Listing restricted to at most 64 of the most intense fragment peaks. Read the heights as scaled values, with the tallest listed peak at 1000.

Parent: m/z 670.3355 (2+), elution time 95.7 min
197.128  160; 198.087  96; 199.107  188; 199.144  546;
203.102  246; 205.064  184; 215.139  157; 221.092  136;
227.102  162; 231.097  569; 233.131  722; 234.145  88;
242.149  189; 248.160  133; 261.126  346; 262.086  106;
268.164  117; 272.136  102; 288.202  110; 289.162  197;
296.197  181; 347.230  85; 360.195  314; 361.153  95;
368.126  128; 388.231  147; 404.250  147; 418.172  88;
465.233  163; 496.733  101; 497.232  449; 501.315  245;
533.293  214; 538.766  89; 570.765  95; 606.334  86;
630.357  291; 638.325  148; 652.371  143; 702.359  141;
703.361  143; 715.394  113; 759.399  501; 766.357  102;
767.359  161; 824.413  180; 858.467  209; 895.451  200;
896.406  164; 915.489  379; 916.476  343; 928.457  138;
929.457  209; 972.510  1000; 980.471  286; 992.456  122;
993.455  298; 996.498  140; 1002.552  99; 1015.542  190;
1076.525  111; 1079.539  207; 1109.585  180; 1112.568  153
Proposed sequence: M[Oxidation]LVSNM[Oxidation]VEGVTK
Reliability: 99%
Formula: C55H98N14O20S2
Theoretical neutral mass: 1338.6523 Da
Matched intensity: 26%
Bonds covered: 6 of 11
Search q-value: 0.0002
Neutral mass: 1338.656 Da
Peak annotations:
b2-CH4SO: 197.128
a2: 233.131
y2: 248.160
b2: 261.126
b3-CH4SO: 296.197
y3: 347.230
b3: 360.195
internal NM[Oxidation]V: 361.153
y4: 404.250
y5: 533.293
y7-CH4SO: 715.394
y9-CH4SO: 916.476
y9: 980.471
y10-CH4SO: 1015.542
y10: 1079.539

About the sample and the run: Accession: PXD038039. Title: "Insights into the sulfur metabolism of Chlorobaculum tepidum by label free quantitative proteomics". Organism(s): Chlorobaculum tepidum TLS. Sample conditions: material: whole cell lysate; time: 20 hours post incubation. The protease used was trypsin. The peptide ions were fragmented by HCD.